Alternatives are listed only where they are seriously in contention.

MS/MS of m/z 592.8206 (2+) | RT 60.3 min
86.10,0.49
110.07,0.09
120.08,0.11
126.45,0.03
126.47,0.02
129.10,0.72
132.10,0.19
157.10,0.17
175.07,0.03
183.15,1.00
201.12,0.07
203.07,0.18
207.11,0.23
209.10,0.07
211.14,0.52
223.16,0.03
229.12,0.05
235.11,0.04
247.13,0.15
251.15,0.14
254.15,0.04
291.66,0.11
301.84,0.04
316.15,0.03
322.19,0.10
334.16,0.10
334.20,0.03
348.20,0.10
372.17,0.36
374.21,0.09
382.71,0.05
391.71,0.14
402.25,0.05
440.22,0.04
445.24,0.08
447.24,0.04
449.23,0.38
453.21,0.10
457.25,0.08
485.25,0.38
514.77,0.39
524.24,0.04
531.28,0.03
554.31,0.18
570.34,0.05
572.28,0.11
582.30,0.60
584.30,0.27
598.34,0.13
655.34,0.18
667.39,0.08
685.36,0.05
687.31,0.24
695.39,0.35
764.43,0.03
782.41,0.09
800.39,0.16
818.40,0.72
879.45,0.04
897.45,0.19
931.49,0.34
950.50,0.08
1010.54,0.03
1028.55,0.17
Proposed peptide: GVPLYAHISDL (0.99)
Modifications: none; Elemental formula: C55H85N13O16; Precursor error: +2.5 ppm; Bonds covered: 9 of 10; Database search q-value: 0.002; From protein: Enolase (SMACR_00379, A0A8S8ZQ61); Peptide ends: one end was not made by the enzyme; Order taken from the database: G1-V2
Fragment matches:
86.10 immonium L/I
110.07 immonium H
129.10 a2
132.10 y1
157.10 b2
229.12 y2-H2O
247.13 y2
254.15 b3
316.15 y3-H2O
322.19 AHI internal
334.16 y3
372.17 YAH internal
374.21 PLY internal
445.24 PLYA internal
447.24 y4
453.21 HISD internal
485.25 LYAH internal
514.77 y9^2
582.30 PLYAH internal
584.30 y5
655.34 y6
695.39 PLYAHI internal
800.39 y7-H2O
818.40 y7
931.49 y8
1010.54 y9-H2O
1028.55 y9

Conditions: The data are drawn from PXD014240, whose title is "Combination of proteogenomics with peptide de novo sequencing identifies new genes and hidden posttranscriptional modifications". The sample analysed here came from Sordaria macrospora. Experimental condition: strain: R19027 (wild type); genotype: wild type; genome: PRJNA391581; material: mycelium; time: 7 days; medium: BMM liquid medium; method: trypsin digestion, pH 8. The enzyme used for digestion was trypsin.